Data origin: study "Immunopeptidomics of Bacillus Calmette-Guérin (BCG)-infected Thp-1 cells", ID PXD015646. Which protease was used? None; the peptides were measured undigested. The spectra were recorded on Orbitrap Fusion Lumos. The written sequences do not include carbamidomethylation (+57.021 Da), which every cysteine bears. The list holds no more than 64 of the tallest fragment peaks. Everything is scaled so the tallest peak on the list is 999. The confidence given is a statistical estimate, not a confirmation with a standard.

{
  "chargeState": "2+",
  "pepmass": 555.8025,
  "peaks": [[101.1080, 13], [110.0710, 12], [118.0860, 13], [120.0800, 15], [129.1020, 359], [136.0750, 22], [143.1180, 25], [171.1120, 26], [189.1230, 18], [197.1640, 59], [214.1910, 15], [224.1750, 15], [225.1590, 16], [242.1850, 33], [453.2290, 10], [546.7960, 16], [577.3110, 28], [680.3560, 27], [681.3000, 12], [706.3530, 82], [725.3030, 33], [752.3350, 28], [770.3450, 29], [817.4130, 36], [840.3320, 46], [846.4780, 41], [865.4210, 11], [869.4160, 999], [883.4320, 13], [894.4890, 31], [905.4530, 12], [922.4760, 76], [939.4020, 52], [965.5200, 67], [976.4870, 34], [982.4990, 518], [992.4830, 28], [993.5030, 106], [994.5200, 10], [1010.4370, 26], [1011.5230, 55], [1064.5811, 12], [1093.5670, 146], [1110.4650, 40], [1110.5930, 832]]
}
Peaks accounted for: 101.1080: a1; 118.0860: y1; 136.0750: imm. Y; 171.1120: y2-H2O; 189.1230: y2; 214.1910: a2; 224.1750: b2-H2O; 225.1590: b2-NH3; 242.1850: b2; 453.2290: b7-NH3^2; 546.7960: precursor-H2O^2; 577.3110: y5; 706.3530: y6; 869.4160: y7; 894.4890: a7; 905.4530: b7-NH3; 922.4760: b7; 976.4870: b8-NH3; 982.4990: y8; 1110.5930: precursor
Candidates, best first:
#1 KIYERTMAV	confident
Mods: none; Chemical formula: C49H83N13O14S; Calculated mass: 1109.5903 Da; Precursor mass error: +0.1 ppm; Matched intensity: 69%; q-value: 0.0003; Source protein: NADH dehydrogenase [ubiquinone] 1 beta subcomplex subunit 5, mitochondrial (NDUFB5, O43674); Observed mass: 1109.590 Da